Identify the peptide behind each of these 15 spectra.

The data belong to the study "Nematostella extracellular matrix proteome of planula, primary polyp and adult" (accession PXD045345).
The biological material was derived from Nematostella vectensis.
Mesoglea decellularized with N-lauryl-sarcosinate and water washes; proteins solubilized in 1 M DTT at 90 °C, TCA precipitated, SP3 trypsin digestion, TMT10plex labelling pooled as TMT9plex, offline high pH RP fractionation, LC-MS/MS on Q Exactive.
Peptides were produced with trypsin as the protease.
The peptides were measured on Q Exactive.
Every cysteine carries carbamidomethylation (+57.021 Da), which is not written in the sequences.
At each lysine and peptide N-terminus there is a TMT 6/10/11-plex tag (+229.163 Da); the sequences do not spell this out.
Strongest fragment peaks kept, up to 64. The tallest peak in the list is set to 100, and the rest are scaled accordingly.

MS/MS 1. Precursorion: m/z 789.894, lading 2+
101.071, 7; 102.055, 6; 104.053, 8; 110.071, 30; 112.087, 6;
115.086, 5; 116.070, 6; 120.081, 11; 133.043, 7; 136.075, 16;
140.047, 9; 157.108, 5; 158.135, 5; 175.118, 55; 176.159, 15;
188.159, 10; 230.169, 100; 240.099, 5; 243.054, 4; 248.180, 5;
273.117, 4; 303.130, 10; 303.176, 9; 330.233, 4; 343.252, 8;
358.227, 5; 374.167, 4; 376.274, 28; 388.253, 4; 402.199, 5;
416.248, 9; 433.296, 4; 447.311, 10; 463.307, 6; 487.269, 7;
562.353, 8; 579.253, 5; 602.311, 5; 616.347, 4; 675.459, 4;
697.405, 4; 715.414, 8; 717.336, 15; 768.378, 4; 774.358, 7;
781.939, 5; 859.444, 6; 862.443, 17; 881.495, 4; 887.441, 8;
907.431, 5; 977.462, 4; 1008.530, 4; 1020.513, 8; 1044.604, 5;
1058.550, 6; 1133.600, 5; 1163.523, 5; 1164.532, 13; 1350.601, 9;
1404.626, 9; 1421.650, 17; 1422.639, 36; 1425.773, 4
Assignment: WGEDGLLGMTDR
Estimated confidence: 99%
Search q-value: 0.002
Peak assignments:
102.055 E immonium
104.053 M immonium
112.087 R-NH3 immonium
157.108 y1-H2O
175.118 y1
230.169 tag ion
273.117 y2-NH3
374.167 y3-NH3
388.253 a1
416.248 b1
579.253 y5
602.311 b3
717.336 b4
774.358 b5
859.444 a6
862.443 y8
887.441 b6
977.462 y9
1163.523 y11

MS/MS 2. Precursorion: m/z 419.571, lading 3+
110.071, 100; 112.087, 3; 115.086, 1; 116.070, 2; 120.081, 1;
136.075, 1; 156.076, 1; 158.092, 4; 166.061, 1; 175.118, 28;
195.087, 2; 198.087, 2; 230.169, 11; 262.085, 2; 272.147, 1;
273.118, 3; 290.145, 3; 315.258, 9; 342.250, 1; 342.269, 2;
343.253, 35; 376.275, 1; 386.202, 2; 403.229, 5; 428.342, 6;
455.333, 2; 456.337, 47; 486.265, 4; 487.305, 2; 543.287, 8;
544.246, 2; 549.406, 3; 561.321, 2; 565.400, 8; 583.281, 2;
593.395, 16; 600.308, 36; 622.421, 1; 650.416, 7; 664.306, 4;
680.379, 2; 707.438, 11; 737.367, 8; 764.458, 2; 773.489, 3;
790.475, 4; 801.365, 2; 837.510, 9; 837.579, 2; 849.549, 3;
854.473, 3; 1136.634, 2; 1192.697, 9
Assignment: IIHGGM[Oxidation]IDR
Estimated confidence: 99%
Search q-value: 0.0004
Peak assignments:
110.071 H immonium
112.087 R-NH3 immonium
158.092 y1-NH3
175.118 y1
195.087 internal-HG
230.169 tag ion
262.085 internal-GGM[Oxidation]
273.118 y2-NH3
290.145 y2
315.258 a1
343.253 b1
386.202 y3-NH3
403.229 y3
428.342 a2
456.337 b2
486.265 y4-CH4SO
543.287 y5-CH4SO
565.400 a3
593.395 b3
600.308 y6-CH4SO
622.421 a4
650.416 b4
664.306 y6
707.438 b5
737.367 y7-CH4SO
790.475 b6-CH4SO
801.365 y7
854.473 b6

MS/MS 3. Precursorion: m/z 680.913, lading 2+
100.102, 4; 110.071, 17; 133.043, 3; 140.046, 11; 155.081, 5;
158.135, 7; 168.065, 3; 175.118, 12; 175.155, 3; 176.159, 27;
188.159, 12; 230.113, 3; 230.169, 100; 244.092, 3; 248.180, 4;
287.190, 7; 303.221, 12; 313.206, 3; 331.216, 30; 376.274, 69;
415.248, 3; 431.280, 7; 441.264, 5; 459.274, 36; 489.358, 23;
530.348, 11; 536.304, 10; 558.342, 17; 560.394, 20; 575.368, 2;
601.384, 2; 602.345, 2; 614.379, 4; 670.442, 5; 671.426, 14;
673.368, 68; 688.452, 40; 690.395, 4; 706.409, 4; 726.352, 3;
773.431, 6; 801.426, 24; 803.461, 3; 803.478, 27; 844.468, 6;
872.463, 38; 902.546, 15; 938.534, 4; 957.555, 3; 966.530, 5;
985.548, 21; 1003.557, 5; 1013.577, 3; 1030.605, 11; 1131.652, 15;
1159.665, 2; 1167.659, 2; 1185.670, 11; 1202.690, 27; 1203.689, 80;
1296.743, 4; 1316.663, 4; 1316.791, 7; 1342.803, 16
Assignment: TQVDQAIK
Estimated confidence: 99%
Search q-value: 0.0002
Peak assignments:
230.169 tag ion
244.092 internal-DQ
303.221 a1
331.216 b1
376.274 y1
431.280 a2
441.264 b2-H2O
459.274 b2
489.358 y2
530.348 a3
558.342 b3
560.394 y3
670.442 y4-H2O
671.426 y4-NH3
673.368 b4
688.452 y4
773.431 a5
801.426 b5
803.478 y5
844.468 a6
872.463 b6
902.546 y6
957.555 a7
985.548 b7
1013.577 y7-NH3
1030.605 y7

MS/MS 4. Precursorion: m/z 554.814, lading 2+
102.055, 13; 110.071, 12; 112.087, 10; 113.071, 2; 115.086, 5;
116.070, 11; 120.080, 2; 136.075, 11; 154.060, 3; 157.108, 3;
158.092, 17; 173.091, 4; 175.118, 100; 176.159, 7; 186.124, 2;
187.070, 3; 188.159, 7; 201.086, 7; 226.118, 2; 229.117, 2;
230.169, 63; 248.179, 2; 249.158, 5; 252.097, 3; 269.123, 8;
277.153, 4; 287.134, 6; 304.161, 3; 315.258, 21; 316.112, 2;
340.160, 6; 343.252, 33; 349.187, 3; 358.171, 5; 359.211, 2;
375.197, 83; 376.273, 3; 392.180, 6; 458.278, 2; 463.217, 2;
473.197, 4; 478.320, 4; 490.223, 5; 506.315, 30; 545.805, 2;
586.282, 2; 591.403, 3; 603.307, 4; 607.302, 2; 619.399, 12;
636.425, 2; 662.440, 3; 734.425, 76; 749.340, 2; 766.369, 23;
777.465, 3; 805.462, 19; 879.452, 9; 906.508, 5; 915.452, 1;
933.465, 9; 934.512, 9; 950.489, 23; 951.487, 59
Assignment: IYIDAER
Estimated confidence: 99%
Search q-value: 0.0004
Peak assignments:
102.055 E immonium
112.087 R-NH3 immonium
136.075 Y immonium
157.108 y1-H2O
158.092 y1-NH3
173.091 internal-AE-CO
175.118 y1
187.070 internal-DA
201.086 internal-AE
229.117 internal-ID
230.169 tag ion
249.158 internal-YI-CO
277.153 internal-YI
287.134 y2-NH3
304.161 y2
315.258 a1
316.112 internal-DAE
343.252 b1
358.171 y3-NH3
375.197 y3
392.180 internal-YID
463.217 internal-YIDA
473.197 y4-NH3
478.320 a2
490.223 y4
506.315 b2
545.805 precursor-H2O++
586.282 y5-NH3
591.403 a3
603.307 y5
619.399 b3
734.425 b4
749.340 y6-NH3
766.369 y6
777.465 a5
805.462 b5
906.508 a6
934.512 b6

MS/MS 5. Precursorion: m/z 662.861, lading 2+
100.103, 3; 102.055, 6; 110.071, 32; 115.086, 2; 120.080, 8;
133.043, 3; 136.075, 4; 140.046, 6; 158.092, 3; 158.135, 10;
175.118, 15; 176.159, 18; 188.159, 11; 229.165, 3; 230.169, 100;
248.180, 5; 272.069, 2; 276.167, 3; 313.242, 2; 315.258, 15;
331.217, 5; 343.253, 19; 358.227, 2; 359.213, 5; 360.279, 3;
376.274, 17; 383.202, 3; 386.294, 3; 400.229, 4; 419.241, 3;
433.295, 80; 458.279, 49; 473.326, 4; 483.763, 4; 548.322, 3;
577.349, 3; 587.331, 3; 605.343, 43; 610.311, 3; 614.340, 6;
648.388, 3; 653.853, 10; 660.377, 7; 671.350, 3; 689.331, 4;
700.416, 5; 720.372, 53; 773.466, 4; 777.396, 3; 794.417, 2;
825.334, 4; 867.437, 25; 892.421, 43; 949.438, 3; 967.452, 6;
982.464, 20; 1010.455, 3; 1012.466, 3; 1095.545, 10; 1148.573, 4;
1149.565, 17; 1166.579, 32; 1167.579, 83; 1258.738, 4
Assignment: LDFDGDGK
Estimated confidence: 99%
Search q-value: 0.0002
Peak assignments:
120.080 F immonium
230.169 tag ion
315.258 a1
343.253 b1
376.274 y1
433.295 y2
458.279 b2
548.322 y3
577.349 a3
587.331 b3-H2O
605.343 b3
653.853 precursor-H2O++
720.372 b4
777.396 b5
867.437 y6
892.421 b6
949.438 b7
982.464 y7

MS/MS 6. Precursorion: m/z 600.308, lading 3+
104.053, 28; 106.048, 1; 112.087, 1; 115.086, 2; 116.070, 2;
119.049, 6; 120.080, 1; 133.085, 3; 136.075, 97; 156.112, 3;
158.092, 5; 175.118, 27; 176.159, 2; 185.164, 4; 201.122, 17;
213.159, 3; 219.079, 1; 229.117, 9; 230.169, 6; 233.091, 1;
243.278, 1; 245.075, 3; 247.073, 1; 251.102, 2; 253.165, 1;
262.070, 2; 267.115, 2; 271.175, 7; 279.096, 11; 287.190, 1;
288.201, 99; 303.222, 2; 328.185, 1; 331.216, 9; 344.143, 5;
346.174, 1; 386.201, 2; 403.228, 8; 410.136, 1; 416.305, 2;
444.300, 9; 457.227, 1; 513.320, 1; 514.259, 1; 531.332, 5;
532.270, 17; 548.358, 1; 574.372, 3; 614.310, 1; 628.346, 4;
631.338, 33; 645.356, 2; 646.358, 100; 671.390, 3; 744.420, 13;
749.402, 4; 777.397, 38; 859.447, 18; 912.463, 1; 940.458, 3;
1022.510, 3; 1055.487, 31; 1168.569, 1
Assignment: TLSDMYDIVEDIR
Estimated confidence: 99%
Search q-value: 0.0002
Peak assignments:
104.053 M immonium
112.087 R-NH3 immonium
136.075 Y immonium
158.092 y1-NH3
175.118 y1
185.164 internal-IV-CO
201.122 internal-LS
213.159 internal-IV
219.079 internal-DM-CO
229.117 internal-DI
230.169 tag ion
245.075 internal-ED
247.073 internal-DM
251.102 internal-YD-CO
271.175 y2-NH3
279.096 internal-YD
288.201 y2
303.222 a1
328.185 internal-DIV
331.216 b1
344.143 internal-VED
386.201 y3-NH3
403.228 y3
410.136 internal-DMY
416.305 a2
444.300 b2
457.227 internal-DIVE
513.320 b3-H2O
514.259 y4-H2O
531.332 b3
532.270 y4
614.310 y5-NH3
628.346 b4-H2O
631.338 y5
646.358 b4
744.420 y6
749.402 a5
777.397 b5
859.447 y7
912.463 a6
940.458 b6
1022.510 y8
1055.487 b7
1168.569 b8

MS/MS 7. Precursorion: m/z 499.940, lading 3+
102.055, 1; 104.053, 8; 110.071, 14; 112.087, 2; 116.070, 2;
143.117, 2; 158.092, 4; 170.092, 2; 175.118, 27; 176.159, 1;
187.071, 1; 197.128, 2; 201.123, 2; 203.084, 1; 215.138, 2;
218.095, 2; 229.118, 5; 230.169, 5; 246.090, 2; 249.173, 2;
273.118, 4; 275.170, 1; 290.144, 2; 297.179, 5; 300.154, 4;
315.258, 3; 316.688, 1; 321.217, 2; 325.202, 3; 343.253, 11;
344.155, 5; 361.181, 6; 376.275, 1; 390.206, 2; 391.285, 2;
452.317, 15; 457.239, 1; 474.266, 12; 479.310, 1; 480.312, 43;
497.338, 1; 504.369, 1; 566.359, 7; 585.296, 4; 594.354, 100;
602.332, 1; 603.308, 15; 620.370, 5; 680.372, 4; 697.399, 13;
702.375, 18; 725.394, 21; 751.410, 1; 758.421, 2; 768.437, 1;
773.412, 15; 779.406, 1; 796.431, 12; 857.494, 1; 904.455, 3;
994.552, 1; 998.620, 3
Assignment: LHNMAVEIADR
Estimated confidence: 99%
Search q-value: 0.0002
Peak assignments:
102.055 E immonium
104.053 M immonium
110.071 H immonium
112.087 R-NH3 immonium
158.092 y1-NH3
175.118 y1
187.071 internal-AD
201.123 internal-VE-CO
203.084 internal-MA
218.095 internal-NM-CO
229.118 internal-VE
230.169 tag ion
246.090 internal-NM
273.118 y2-NH3
290.144 y2
300.154 internal-AVE
315.258 a1
343.253 b1
344.155 y3-NH3
361.181 y3
390.206 b5-NH3++
452.317 a2
457.239 y4-NH3
474.266 y4
480.312 b2
566.359 a3
585.296 y5-H2O
594.354 b3
603.308 y5
697.399 a4
702.375 y6
725.394 b4
768.437 a5
773.412 y7
779.406 b5-NH3
796.431 b5
904.455 y8

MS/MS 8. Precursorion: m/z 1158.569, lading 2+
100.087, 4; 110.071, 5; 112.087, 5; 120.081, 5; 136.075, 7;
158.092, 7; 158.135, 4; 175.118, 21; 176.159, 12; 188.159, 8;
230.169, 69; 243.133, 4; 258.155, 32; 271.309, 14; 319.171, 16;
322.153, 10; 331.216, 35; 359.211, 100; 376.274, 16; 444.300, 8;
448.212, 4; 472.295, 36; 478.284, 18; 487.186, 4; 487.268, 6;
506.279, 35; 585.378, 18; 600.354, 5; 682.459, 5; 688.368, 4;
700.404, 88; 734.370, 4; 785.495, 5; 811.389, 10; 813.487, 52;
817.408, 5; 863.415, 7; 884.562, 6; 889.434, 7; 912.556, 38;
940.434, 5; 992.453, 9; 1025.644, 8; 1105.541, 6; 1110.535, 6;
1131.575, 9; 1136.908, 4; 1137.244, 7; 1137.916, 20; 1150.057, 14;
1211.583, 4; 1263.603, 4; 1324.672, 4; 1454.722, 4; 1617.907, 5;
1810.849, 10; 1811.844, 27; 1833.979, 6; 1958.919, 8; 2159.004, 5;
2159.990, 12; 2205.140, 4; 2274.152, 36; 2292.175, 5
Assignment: EFPMEELTGIESYLESGR
Estimated confidence: 99%
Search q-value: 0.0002
Peak assignments:
112.087 R-NH3 immonium
120.081 F immonium
136.075 Y immonium
158.092 y1-NH3
175.118 y1
230.169 tag ion
319.171 y3
331.216 a1
359.211 b1
448.212 y4
478.284 a2
487.186 internal-PMEE
506.279 b2
734.370 b4
811.389 y7
863.415 b5
940.434 y8
992.453 b6
1105.541 b7
1110.535 y10
1150.057 precursor-NH3++
1211.583 y11
1263.603 b9
1324.672 y12
1810.849 y16

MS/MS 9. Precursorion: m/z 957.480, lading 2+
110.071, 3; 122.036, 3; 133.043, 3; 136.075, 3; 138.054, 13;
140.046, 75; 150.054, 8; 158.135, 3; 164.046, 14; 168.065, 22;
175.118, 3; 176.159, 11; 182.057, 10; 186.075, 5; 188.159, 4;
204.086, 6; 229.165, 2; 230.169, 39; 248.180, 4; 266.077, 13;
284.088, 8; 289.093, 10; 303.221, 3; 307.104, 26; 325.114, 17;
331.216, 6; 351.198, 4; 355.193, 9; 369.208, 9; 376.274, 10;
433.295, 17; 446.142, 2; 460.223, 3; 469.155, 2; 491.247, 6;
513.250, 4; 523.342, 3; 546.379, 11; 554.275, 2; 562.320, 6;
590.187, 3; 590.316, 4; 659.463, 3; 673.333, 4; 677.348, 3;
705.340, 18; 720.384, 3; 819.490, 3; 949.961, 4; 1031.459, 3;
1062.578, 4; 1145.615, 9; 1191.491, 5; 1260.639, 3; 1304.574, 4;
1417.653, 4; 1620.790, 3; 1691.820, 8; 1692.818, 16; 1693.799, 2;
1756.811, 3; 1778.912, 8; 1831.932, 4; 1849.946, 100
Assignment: TCVDM[Oxidation]NECILGK
Estimated confidence: 90%
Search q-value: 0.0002
Peak assignments:
133.043 C(cam) immonium
230.169 tag ion
303.221 a1
331.216 b1
376.274 y1
433.295 y2
491.247 b2
546.379 y3
562.320 a3
590.316 b3
659.463 y4
677.348 a4
705.340 b4
819.490 y5
1031.459 b7-CH4SO
1062.578 y7
1145.615 y8-CH4SO
1191.491 b8-CH4SO
1260.639 y9-CH4SO
1304.574 b9-CH4SO
1417.653 b10-CH4SO

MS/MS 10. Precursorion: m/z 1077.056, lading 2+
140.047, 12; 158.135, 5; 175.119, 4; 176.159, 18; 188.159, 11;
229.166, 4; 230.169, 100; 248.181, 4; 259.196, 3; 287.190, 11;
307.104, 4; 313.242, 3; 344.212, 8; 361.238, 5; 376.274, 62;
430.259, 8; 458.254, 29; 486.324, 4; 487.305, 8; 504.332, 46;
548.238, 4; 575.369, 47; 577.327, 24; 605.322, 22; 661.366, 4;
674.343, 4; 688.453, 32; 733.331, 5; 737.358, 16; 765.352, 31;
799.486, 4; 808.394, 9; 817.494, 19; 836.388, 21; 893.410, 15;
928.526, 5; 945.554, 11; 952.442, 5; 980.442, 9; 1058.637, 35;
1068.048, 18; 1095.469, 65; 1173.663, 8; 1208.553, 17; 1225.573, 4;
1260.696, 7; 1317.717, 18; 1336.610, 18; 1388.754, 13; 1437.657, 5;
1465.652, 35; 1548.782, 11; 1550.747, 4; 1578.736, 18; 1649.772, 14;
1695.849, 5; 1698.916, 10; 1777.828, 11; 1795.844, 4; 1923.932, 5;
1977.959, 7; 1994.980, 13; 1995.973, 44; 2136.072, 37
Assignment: GGNFCAGSDLQELAQK
Estimated confidence: 99%
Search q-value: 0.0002
Peak assignments:
230.169 tag ion
259.196 a1
287.190 b1
344.212 b2
376.274 y1
430.259 a3
458.254 b3
486.324 y2-H2O
487.305 y2-NH3
504.332 y2
575.369 y3
577.327 a4
605.322 b4
688.453 y4
737.358 a5
765.352 b5
799.486 y5-H2O
808.394 a6
817.494 y5
836.388 b6
893.410 b7
928.526 y6-NH3
945.554 y6
952.442 a8
980.442 b8
1058.637 y7
1068.048 precursor-H2O++
1095.469 b9
1173.663 y8
1208.553 b10
1260.696 y9
1317.717 y10
1336.610 b11
1388.754 y11
1437.657 a12
1465.652 b12
1548.782 y12
1550.747 a13
1578.736 b13
1649.772 b14
1695.849 y13
1777.828 b15

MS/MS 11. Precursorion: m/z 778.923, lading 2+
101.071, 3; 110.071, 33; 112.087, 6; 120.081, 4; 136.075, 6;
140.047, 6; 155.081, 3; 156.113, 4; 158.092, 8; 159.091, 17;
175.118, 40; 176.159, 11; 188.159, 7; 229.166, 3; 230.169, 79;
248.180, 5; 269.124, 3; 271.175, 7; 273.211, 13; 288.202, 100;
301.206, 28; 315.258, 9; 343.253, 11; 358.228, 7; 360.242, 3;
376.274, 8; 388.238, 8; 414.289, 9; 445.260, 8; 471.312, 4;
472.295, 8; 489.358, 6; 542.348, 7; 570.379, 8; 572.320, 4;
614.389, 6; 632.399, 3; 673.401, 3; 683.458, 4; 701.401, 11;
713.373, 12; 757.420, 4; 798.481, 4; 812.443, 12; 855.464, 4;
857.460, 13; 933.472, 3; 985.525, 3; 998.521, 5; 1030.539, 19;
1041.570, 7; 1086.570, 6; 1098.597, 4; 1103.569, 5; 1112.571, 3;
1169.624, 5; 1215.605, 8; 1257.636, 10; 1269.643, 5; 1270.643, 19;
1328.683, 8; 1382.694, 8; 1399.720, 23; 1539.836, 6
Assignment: ASGPGNVWVGDIR
Estimated confidence: 99%
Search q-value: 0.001
Peak assignments:
112.087 R-NH3 immonium
158.092 y1-NH3
159.091 W immonium
175.118 y1
230.169 tag ion
269.124 internal-PGN
271.175 y2-NH3
273.211 a1
288.202 y2
301.206 b1
360.242 a2
388.238 b2
445.260 b3
713.373 b6
812.443 b7
998.521 b8
1112.571 y10
1269.643 b11

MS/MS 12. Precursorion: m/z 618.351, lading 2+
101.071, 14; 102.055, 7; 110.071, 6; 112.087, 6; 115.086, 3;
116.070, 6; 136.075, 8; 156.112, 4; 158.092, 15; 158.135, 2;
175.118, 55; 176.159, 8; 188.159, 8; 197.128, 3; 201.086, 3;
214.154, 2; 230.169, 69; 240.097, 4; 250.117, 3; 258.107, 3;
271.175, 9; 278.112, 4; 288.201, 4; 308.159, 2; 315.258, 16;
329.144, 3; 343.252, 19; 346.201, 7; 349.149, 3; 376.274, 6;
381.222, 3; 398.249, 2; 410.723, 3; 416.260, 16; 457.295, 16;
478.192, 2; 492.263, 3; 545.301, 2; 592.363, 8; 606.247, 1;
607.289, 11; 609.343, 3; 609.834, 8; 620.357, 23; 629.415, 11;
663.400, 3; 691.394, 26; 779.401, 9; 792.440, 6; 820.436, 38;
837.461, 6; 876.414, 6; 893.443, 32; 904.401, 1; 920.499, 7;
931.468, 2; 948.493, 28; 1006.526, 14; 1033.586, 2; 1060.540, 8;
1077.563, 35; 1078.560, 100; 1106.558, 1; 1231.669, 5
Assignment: INYAEQIR
Estimated confidence: 99%
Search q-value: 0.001
Peak assignments:
101.071 Q immonium
102.055 E immonium
112.087 R-NH3 immonium
136.075 Y immonium
158.092 y1-NH3
175.118 y1
201.086 internal-AE
230.169 tag ion
240.097 internal-EQ-H2O
250.117 internal-NY-CO
258.107 internal-EQ
271.175 y2-NH3
278.112 internal-NY
288.201 y2
315.258 a1
329.144 internal-AEQ
343.252 b1
349.149 internal-NYA
398.249 y3-H2O
416.260 y3
457.295 b2
478.192 internal-NYAE
545.301 y4
592.363 a3
609.343 precursor-H2O++
609.834 precursor-NH3++
620.357 b3
663.400 a4
691.394 b4
779.401 y6
792.440 a5
820.436 b5
876.414 y7-NH3
893.443 y7
920.499 a6
931.468 b6-NH3
948.493 b6

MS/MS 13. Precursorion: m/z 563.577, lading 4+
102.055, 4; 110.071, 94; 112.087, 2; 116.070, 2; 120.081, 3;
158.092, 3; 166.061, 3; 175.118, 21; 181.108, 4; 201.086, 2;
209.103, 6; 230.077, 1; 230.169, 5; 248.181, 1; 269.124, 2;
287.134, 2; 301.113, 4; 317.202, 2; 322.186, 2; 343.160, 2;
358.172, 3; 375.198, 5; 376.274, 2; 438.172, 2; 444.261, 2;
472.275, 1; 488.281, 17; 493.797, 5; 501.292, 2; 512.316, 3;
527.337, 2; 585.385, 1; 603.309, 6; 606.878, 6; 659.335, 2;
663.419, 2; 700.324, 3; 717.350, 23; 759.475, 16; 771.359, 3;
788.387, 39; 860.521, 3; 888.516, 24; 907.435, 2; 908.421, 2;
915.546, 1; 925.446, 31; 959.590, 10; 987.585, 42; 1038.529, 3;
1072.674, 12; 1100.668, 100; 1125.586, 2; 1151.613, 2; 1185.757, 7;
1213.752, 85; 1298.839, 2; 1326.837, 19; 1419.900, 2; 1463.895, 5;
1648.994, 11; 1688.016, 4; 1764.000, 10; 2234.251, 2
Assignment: KGDEVLLIHANDIAER
Estimated confidence: 99%
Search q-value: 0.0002
Peak assignments:
102.055 E immonium
110.071 H immonium
112.087 R-NH3 immonium
158.092 y1-NH3
175.118 y1
181.108 internal-HA-CO
201.086 internal-AE
209.103 internal-HA
230.077 internal-ND
230.169 tag ion
287.134 y2-NH3
301.113 internal-AND
322.186 internal-IHA
343.160 internal-NDI
358.172 y3-NH3
375.198 y3
438.172 internal-HAND
488.281 y4
512.316 b10+++
603.309 y5
700.324 y6-NH3
717.350 y6
759.475 b3
771.359 y7-NH3
788.387 y7
860.521 a4
888.516 b4
907.435 y8-H2O
908.421 y8-NH3
925.446 y8
959.590 a5
987.585 b5
1038.529 y9
1072.674 a6
1100.668 b6
1151.613 y10
1185.757 a7
1213.752 b7
1298.839 a8
1326.837 b8
1463.895 b9
1764.000 b12

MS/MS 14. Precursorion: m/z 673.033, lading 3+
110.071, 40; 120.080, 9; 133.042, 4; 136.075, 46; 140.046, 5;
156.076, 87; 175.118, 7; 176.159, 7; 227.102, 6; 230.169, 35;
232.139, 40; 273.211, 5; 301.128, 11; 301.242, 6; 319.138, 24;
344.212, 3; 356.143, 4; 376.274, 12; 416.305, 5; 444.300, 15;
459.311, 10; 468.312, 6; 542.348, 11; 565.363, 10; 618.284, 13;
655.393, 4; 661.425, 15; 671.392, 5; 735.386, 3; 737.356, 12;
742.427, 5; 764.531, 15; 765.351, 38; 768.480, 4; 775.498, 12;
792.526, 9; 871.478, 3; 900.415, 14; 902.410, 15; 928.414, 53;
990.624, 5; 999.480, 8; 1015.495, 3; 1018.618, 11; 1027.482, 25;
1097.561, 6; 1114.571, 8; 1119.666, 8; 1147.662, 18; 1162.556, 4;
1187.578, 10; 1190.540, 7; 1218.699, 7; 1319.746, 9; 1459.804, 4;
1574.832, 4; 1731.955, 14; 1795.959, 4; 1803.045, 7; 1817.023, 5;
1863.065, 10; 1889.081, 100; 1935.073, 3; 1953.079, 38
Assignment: VRPPLPEEAEM[Oxidation]M[Oxidation]K
Estimated confidence: 90%
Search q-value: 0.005
Peak assignments:
230.169 tag ion
301.242 a1
376.274 y1
459.311 y2-CH4SO
468.312 b2-NH3
565.363 b3-NH3
661.425 b4-H2O
735.386 y4-CH4SO
764.531 a5
775.498 b5-NH3
792.526 b5
990.624 a7
1018.618 b7
1119.666 a8
1147.662 b8
1218.699 b9

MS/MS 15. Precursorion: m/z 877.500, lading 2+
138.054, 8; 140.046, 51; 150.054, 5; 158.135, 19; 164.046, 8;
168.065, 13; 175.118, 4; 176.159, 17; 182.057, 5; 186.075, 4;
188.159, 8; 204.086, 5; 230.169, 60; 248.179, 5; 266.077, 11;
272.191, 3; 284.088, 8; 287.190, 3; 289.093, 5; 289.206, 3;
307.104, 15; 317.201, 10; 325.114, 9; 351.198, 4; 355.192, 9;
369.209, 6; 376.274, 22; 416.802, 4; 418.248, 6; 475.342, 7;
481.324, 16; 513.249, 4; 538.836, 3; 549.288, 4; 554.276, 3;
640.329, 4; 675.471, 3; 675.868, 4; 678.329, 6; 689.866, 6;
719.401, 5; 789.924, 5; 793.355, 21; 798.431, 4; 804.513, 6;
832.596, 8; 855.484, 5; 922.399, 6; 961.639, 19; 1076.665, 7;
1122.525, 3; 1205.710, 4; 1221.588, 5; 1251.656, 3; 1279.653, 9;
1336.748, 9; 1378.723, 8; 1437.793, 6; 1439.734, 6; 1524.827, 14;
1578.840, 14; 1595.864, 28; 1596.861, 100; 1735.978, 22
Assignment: STMEDEKVK
Estimated confidence: 99%
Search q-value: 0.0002
Peak assignments:
230.169 tag ion
289.206 a1
317.201 b1
376.274 y1
418.248 b2
475.342 y2
481.324 y4++
538.836 y5++
549.288 b3
640.329 b7++
678.329 b4
689.866 b8++
719.401 y8++
793.355 b5
832.596 y3
922.399 b6
961.639 y4
1076.665 y5
1205.710 y6
1251.656 a7
1279.653 b7
1336.748 y7
1378.723 b8
1437.793 y8